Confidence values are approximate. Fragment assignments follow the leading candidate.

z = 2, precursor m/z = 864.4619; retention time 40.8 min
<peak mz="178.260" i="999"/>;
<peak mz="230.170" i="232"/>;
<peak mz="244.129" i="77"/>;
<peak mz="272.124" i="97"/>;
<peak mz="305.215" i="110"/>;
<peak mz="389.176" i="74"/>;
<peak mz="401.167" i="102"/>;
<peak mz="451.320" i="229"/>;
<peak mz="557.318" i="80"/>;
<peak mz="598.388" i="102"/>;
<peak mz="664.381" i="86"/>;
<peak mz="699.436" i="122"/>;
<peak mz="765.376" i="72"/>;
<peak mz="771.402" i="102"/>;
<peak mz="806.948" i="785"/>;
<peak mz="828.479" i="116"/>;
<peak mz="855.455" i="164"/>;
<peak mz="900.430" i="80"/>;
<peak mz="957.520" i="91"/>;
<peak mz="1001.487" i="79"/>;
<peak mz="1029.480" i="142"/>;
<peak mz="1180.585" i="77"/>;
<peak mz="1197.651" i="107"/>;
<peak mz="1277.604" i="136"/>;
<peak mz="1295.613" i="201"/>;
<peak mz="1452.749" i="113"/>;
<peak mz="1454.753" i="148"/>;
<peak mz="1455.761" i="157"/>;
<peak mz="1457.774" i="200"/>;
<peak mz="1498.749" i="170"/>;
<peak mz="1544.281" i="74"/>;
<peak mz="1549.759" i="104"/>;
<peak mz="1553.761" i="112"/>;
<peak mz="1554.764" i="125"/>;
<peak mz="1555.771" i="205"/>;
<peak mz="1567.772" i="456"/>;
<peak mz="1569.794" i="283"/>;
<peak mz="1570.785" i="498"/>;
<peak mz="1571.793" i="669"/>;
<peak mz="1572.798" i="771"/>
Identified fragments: [(244.129, "a3"), (272.124, "b3"), (305.215, "intact tag"), (401.167, "b4"), (451.320, "y1"), (557.318, "y6^2"), (598.388, "y2"), (664.381, "y8^2"), (699.436, "y3"), (771.402, "b7"), (806.948, "y11^2"), (828.479, "y4"), (855.455, "parent-H2O^2"), (957.520, "y5"), (1001.487, "a9"), (1029.480, "b9"), (1197.651, "y7-NH3"), (1277.604, "b11")]
What it could be:
  DGVELTREETFK[TMTpro] (0.99)
PTMs: a TMTpro tag on K12
Calculated monoisotopic mass: 1726.9062 Da
Error: +1.8 ppm
Share of listed intensity explained: 32%

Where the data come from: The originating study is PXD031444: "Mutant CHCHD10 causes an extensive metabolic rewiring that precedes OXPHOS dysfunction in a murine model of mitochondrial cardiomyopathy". The sample was taken from Mus musculus. Conditions of this sample: material: heart. Proteins were digested with trypsin. Acquisition details: instrument Orbitrap Fusion Lumos, fragmentation HCD.